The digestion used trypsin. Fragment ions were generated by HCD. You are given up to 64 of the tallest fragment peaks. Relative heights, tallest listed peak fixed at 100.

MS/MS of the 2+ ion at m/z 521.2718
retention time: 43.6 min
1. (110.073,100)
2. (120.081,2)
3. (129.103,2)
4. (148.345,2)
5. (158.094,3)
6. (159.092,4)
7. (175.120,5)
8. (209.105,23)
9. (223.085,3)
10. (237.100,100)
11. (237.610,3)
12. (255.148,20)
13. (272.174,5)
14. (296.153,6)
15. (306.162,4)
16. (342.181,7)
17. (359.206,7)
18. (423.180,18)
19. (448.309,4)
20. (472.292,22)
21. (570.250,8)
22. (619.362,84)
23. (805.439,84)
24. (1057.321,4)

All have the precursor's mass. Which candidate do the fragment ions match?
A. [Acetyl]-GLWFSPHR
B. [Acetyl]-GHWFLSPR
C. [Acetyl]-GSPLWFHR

B fits best. Count the b and y ions that match: 1 for A, 9 for B and 1 for C.

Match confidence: very high, 99%
Fragment ions:
m/z 237.10: b2
m/z 110.07: H immonium
m/z 619.36: y5
m/z 805.44: y6
m/z 209.11: a2
m/z 472.29: y4
m/z 255.15: y2-NH3
m/z 423.18: b3
m/z 570.25: b4
m/z 359.21: y3
m/z 342.18: y3-NH3
m/z 272.17: y2
m/z 175.12: y1
m/z 159.09: W immonium
m/z 158.09: y1-NH3
m/z 120.08: F immonium